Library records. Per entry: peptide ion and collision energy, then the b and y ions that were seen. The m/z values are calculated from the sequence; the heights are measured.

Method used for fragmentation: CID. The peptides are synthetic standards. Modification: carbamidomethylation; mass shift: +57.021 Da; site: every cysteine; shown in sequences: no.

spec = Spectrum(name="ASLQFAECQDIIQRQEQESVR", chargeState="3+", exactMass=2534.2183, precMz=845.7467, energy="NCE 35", MZ=[272.160,274.187,361.219,374.185,400.219,438.215,490.262,516.265,547.287,580.294,618.321,618.325,636.836,693.378,747.363,747.367,750.892,830.909,875.422,894.937,894.939,907.398,959.458,959.460,1023.489,1031.523,1035.456,1150.483,1159.581,1181.061,1232.598,1263.567,1376.651,1385.750,1500.776,1504.710,1628.835,1917.908,1917.912], intensity=[107,19,178,62,776,23,178,765,1019,1415,1066,1066,2404,925,721,721,1078,233,219,5361,5361,243,10000,10000,258,35,149,248,13,33,65,384,210,46,24,126,7,4,4], ion=["b3","y2","y3","y6^2+","b4","y7^2+","y4","y8^2+","b5","y9^2+","y5","b6","y10^2+","y11^2+","y6","b7","y12^2+","b14^2+","y7","y14^2+","b15^2+","b8","y15^2+","b16^2+","b17^2+","y8","b9","b10","y9","b20^2+","y20^2+","b11","b12","y11","y12","b13","y13","y15","b16"])

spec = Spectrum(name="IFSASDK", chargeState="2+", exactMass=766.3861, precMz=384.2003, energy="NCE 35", MZ=[147.113,210.608,254.124,261.160,262.140,327.658,348.192,349.172,419.229,420.209,506.261,507.241,621.288,654.309], intensity=[110,19,43,4124,435,156,297,217,44,390,159,10000,97,1521], ion=["y1","y4^2+","y5^2+","b2","y2","y6^2+","b3","y3","b4","y4","b5","y5","b6","y6"])

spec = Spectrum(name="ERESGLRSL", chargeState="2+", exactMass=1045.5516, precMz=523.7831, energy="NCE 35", MZ=[219.134,280.127,286.151,336.669,375.235,381.211,414.720,415.194,458.236,459.262,488.319,502.226,545.341,559.247,632.373,672.331,761.415,915.464,917.516], intensity=[308,21,424,34,399,88,1700,949,3362,10000,290,225,531,94,1283,422,1503,4,366], ion=["y2","b5^2+","b2","b6^2+","y3","y7^2+","b7^2+","b3","b8^2+","y8^2+","y4","b4","y5","b5","y6","b6","y7","b8","y8"])

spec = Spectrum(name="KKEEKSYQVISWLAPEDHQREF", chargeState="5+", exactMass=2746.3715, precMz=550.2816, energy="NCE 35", MZ=[166.086,215.131,226.119,239.454,244.141,257.197,258.145,290.148,295.129,298.496,322.192,341.182,353.161,358.677,374.205,376.840,386.240,411.899,414.535,416.191,440.910,447.240,451.230,476.562,480.712,505.572,511.269,515.282,529.239,540.631,560.803,564.757,576.290,579.289,596.661,617.346,621.299,639.675,643.377,660.862,673.330,678.018,702.341,714.339,716.347,723.704,730.409,745.039,753.901,757.855,766.390,810.443,814.397,818.424,831.374,845.962,861.438,893.473,894.488,927.960,960.417,1009.492,1016.523,1021.531,1053.008,1057.470,1120.600,1128.507,1320.716], intensity=[55,3,11,13,1,17,12,17,12,7,27,29,960,92,410,850,43,2607,478,118,840,58,57,375,102,596,158,76,5264,1096,2131,10000,25,41,86,2083,2454,95,38,1561,95,191,37,1776,156,15,24,566,4272,7427,19,2179,266,8,35,423,6,10,4,3,8,2,1,5,1,20,1,6,1], ion=["y1","b5^3+","y3^2+","y5^3+","b6^3+","b2","b4^2+","y4^2+","y2","b7^3+","b5^2+","b8^3+","y8^3+","y5^2+","b9^3+","y9^3+","b3","b10^3+","y10^3+","y6^2+","b11^3+","b7^2+","y3","y11^3+","y7^2+","y12^3+","b8^2+","b4","y8^2+","b13^3+","b9^2+","y9^2+","y14^3+","y4","b15^3+","b10^2+","y10^2+","b16^3+","b5","b11^2+","y16^3+","b17^3+","y17^3+","y11^2+","y5","b18^3+","b6","y18^3+","b12^2+","y12^2+","b19^3+","b13^2+","y13^2+","b20^3+","y6","b14^2+","b21^3+","b7","b15^2+","y15^2+","y7","y16^2+","b17^2+","b8","y17^2+","y8","b9","y9","b11"])

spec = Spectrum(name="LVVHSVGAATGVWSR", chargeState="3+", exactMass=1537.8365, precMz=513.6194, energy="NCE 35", MZ=[175.119,213.160,224.619,262.151,268.663,274.153,302.664,312.228,318.197,346.708,353.188,382.227,388.706,417.745,424.225,448.230,449.287,452.735,468.269,496.780,502.270,536.319,546.314,547.299,604.320,614.315,635.388,639.354,663.849,682.870,692.409,705.368,713.383,763.446,776.405,834.483,847.442,904.464,935.531,992.552,1091.621], intensity=[457,891,206,1209,40,975,540,457,124,148,3206,944,1024,2712,442,10000,2437,769,8154,4739,2786,477,7134,4509,7231,102,747,2019,1243,1340,498,3186,218,1272,490,1923,39,193,394,784,130], ion=["y1","b2","y3^2+","y2","b5^2+","y4^2+","y5^2+","b3","b6^2+","b7^2+","y6^2+","b8^2+","y7^2+","b9^2+","y8^2+","y3","b4","y9^2+","b10^2+","b11^2+","y10^2+","b5","b12^2+","y4","y5","y12^2+","b6","b13^2+","y13^2+","b14^2+","b7","y6","y14^2+","b8","y7","b9","y8","y9","b10","b11","b12"])

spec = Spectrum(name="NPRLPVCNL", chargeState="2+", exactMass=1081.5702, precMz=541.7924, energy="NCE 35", MZ=[212.103,241.148,246.145,339.208,368.204,406.175,419.224,436.245,476.245,481.288,484.771,505.244,578.341,602.297,677.409,715.381,837.440,871.482,951.483,968.535], intensity=[366,112,1122,1434,1438,2856,1145,296,10000,4038,4524,1272,270,3423,3115,1195,2683,909,272,167], ion=["b2","b4^2+","y2","b6^2+","b3","y3","b7^2+","y7^2+","b8^2+","b4","y8^2+","y4","b5","y5","b6","y6","b7","y7","b8","y8"])

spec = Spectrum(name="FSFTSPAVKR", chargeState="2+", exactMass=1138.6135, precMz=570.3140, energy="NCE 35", MZ=[175.119,235.108,285.690,303.214,329.206,379.730,382.176,402.282,453.264,473.319,483.224,483.258,496.780,570.256,570.372,657.404,667.309,738.346,758.452,837.414,905.520,965.509,992.552], intensity=[1000,1194,656,793,867,861,279,591,10000,390,1052,1052,5479,14,14,7700,88,102,7266,227,2681,238,431], ion=["y1","b2","y5^2+","y2","y6^2+","y7^2+","b3","y3","y8^2+","y4","b4","b9^2+","y9^2+","b5","y5","y6","b6","b7","y7","b8","y8","b9","y9"])